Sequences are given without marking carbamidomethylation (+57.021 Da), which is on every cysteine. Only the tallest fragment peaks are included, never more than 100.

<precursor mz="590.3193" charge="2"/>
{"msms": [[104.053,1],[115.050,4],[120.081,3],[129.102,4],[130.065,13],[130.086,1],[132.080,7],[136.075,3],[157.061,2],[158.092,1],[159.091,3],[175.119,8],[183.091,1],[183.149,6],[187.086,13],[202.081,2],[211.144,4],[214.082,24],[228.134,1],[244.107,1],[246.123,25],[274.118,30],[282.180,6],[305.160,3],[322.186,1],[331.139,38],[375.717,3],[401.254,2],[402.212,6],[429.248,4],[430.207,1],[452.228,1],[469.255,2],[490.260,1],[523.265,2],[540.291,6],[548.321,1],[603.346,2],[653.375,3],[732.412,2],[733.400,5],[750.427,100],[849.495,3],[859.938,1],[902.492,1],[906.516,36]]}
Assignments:
- 175.119: y1
- 322.186: y2
- 469.255: y3
- 540.291: y4
- 653.375: y5
- 750.427: y6
- 375.717: y6^2+
- 849.495: y7
- 906.516: y8
- 274.118: b2
- 331.139: b3
- 430.207: b4
- 158.092: y1-17
- 305.160: y2-17
- 452.228: y3-17
- 523.265: y4-17
- 733.400: y6-17
- 246.123: a2
- 402.212: a4
- 183.149: internal-PI-28
- 211.144: internal-PI
- 244.107: internal-WG
- 282.180: internal-PIA
- 429.248: internal-PIAF
- 120.081: immonium F
- 159.091: immonium W
Candidate sequences:
#1 SWGVPIAFFR 99%
Mods: none
Theoretical neutral mass: 1178.6237 Da
Error: +0.3 ppm
Share of listed intensity explained: 78%
Bonds covered: 8 of 9
Precursor neutral mass: 1178.624 Da
Residues the ladder does not order: S1-W2

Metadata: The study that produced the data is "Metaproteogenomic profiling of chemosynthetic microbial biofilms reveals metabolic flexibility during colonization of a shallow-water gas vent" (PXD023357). The proteins had been digested by trypsin.